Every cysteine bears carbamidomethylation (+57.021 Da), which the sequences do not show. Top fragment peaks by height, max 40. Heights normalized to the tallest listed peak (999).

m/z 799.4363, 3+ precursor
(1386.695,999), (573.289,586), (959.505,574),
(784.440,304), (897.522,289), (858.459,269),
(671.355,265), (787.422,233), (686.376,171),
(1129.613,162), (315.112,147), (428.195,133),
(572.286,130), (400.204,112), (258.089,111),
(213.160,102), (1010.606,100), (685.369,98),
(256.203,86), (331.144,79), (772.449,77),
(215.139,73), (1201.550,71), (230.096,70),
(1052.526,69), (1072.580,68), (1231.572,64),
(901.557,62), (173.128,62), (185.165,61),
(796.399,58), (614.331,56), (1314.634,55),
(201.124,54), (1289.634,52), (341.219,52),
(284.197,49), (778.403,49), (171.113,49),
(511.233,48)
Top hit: VACLQVIIIPCGITATLPEAEK
Confidence in the match: confident
Close rivals: none close
Mods: only the fixed ones; Formula: C106H182N26O32S2; Monoisotopic mass: 2395.2855 Da; Mass error: +0.7 ppm; Matched intensity: 83%; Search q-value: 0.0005; Protein: Bifunctional glutamate/proline--tRNA ligase (eprs1, A0A8M3ARK1); Position in protein: 1477-1498
Assigned peaks: {"573.29": "y(5)", "686.38": "y(6)", "787.42": "y(7)", "858.46": "y(8)", "959.51": "y(9)", "1072.58": "y(10)", "1129.61": "y(11)", "1289.63": "y(12)", "1386.70": "y(13)", "171.11": "b(2)", "331.14": "b(3)", "572.29": "b(5)", "671.36": "b(6)", "784.44": "b(7)", "897.52": "b(8)", "1010.61": "b(9)", "185.17": "int(VI-CO)", "213.16": "int(VI)", "215.14": "int(IT)", "230.10": "int(PC-CO)", "258.09": "int(PC)", "315.11": "int(PCG)", "341.22": "int(LQV)", "428.20": "int(IPCG)"}

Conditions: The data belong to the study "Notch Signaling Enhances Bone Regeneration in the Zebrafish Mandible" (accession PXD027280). This sample is of Danio rerio origin. Recorded for this sample: material: regenerating mandible tissue. Enzyme: trypsin. Instrument of acquisition: Q Exactive HF. Charge deconvolution was applied to those fragments whose charge was readable.